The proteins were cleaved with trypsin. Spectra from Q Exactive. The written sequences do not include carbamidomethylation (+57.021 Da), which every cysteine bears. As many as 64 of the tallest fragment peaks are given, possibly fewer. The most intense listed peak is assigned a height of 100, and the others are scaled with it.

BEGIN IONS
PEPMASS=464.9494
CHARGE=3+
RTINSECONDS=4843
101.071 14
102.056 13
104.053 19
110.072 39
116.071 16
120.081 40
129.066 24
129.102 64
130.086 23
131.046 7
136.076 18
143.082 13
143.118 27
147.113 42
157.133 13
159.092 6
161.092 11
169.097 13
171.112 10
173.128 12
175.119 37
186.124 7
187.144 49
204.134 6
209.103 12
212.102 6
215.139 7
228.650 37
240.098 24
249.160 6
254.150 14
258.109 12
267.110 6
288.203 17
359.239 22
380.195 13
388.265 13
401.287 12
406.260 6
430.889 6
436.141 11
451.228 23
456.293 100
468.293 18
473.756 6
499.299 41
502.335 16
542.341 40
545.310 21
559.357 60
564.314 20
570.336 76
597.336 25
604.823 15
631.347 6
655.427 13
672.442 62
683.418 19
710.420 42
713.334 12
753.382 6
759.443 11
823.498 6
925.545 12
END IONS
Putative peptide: unassigned